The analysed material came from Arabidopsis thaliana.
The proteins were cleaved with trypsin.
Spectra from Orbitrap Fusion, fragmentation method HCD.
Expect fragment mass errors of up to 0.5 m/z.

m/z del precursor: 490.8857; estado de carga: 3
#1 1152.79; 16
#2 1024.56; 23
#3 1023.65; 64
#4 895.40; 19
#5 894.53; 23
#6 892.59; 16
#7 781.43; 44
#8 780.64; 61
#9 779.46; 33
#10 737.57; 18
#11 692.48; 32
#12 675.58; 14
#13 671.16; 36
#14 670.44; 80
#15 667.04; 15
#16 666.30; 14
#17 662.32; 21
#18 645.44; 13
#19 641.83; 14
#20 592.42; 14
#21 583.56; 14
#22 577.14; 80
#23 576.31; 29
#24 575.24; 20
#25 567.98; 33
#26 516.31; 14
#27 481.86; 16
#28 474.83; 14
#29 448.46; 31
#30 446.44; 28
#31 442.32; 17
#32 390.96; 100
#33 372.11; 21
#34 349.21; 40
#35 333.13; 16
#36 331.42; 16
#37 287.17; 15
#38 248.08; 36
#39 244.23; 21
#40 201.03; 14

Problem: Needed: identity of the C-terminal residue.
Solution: Residue: lysine (K).

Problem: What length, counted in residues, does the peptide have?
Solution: 13 residues long.

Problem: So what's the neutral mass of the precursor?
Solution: Using (m/z − 1.00728) × 3, the mass is 1469.635 Da.

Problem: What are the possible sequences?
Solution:
1. MGMKEDSDEVTTK | very strong

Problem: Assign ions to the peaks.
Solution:
248.08 → y2
331.42 → y3-H2O
349.21 → y3
448.46 → y4
576.31 → y10²⁺
641.83 → y11²⁺
670.44 → y12²⁺
692.48 → y6 or b6
779.46 → y7 or b7
894.53 → y8 or b8
1023.65 → y9 or b9